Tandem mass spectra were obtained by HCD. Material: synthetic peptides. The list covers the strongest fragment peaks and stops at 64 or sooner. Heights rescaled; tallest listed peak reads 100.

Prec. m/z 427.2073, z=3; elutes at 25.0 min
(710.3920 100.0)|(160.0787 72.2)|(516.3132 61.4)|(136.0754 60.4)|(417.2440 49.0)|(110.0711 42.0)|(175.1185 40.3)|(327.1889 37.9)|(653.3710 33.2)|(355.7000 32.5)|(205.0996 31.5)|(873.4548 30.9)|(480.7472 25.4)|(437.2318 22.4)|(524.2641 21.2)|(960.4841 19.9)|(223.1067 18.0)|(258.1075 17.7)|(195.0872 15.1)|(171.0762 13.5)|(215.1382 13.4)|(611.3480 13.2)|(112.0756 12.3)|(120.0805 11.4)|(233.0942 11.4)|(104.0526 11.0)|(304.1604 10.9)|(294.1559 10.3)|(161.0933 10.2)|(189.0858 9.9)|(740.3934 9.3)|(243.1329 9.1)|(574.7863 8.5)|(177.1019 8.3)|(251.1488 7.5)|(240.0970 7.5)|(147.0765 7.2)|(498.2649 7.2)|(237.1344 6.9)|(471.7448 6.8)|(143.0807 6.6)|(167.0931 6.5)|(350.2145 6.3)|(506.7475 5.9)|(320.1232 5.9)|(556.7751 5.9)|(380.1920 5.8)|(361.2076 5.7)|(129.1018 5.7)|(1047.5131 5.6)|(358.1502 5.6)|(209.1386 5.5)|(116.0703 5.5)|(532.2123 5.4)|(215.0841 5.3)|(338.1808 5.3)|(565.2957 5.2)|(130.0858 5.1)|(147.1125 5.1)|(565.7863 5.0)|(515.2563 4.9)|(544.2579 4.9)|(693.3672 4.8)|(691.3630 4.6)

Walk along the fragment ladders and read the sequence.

For the precursor at m/z 427.2073 in charge state 3+, the neutral mass is 1278.600 Da.

Here is the y series, read from the C-terminus and starting from water plus a proton (19.018):
y1 175.1185: +156.1007 = R
y2 304.1604: +129.0419 = E
y3 417.2440: +113.0836 = L/I
y4 516.3132: +99.0692 = V
y5 653.3710: +137.0578 = H
y6 710.3920: +57.0210 = G
y7 873.4548: +163.0628 = Y
y8 960.4841: +87.0293 = S
y9 1047.5131: +87.0290 = S
MH+ minus the last y ion: 232.09 = a gap consistent with M + T

b ladder as read from the N-terminus, with a proton (1.007) as the base:
b2 233.0942: +232.0869 = a gap consistent with M + T
b3 320.1232: +87.0290 = S

From these steps alone: [232.0869 Da]SSYGHVLER. Read L as L or I.

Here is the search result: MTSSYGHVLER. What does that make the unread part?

Gap 232.0869 -> MT (232.088)
Its calculated mass is 1278.603 Da, and the precursor gives 1278.600.

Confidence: 0.99
Explained peaks: Imm-M (104.0526) | Imm-H (110.0711) | Imm-Y (136.0754) | internal TS-CO (161.0933) | internal GH-CO (167.0931) | internal TS-H2O (171.0762) | y1 (175.1185) | internal TS (189.0858) | internal GH (195.0872) | a2 (205.0996) | internal HV-CO (209.1386) | b2-H2O (215.0841) | internal LE-CO (215.1382) | b2 (233.0942) | internal HV (237.1344) | internal LE (243.1329) | internal GHV (294.1559) | y2 (304.1604) | b3 (320.1232) | y5²⁺ (327.1889) | internal HVL (350.2145) | y6²⁺ (355.7000) | internal YGH (358.1502) | y3 (417.2440) | y7²⁺ (437.2318) | y8-H2O²⁺ (471.7448) | y8²⁺ (480.7472) | y9-H2O²⁺ (515.2563) | y4 (516.3132) | y9²⁺ (524.2641) | y10-H2O²⁺ (565.7863) | y10²⁺ (574.7863) | y5 (653.3710) | y6-NH3 (693.3672) | y6 (710.3920) | y7 (873.4548) | y8 (960.4841) | y9 (1047.5131)